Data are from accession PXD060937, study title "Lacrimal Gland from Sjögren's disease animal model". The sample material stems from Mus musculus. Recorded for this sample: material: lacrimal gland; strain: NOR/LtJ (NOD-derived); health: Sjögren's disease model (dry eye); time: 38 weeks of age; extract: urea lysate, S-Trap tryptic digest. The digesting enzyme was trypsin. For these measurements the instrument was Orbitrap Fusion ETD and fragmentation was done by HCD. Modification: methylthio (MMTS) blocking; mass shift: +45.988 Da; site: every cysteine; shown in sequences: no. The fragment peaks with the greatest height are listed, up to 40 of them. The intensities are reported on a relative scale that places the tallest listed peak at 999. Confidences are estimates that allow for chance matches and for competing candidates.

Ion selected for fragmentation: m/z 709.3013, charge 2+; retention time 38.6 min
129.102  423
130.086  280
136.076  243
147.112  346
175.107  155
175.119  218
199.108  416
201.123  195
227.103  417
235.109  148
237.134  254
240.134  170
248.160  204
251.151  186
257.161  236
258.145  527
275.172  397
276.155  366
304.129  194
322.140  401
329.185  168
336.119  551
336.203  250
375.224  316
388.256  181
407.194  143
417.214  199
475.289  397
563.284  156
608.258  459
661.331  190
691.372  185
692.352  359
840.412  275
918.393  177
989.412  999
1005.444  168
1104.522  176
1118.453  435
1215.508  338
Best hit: TTPECGSTGYVEK (confidence 0.99)
Modifications: only the fixed ones
Molecular formula: C58H92N14O23S2
Mass error: -1.5 ppm
Matched intensity: 48%
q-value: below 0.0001
Source protein: Protein JTB (Jtb, O88824)
Taxon: Mus musculus
Neutral mass: 1416.588 Da
What each peak is:
129.102  423 [y1-H2O]
130.086  280 [y1-NH3]
136.076  243 [immonium Y]
147.112  346 [y1]
175.107  155 [a2]
175.119  218 [none]
199.108  416 [none]
201.123  195 [none]
227.103  417 [none]
235.109  148 [none]
237.134  254 [none]
240.134  170 [none]
248.160  204 [none]
251.151  186 [none]
257.161  236 [none]
258.145  527 [y2-H2O]
275.172  397 [none]
276.155  366 [y2]
304.129  194 [TGY-H2O internal]
322.140  401 [TGY internal]
329.185  168 [none]
336.119  551 [none]
336.203  250 [none]
375.224  316 [y3]
388.256  181 [none]
407.194  143 [none]
417.214  199 [none]
475.289  397 [none]
563.284  156 [none]
608.258  459 [y11++]
661.331  190 [none]
691.372  185 [none]
692.352  359 [none]
840.412  275 [y8]
918.393  177 [none]
989.412  999 [y9]
1005.444  168 [none]
1104.522  176 [none]
1118.453  435 [y10]
1215.508  338 [y11]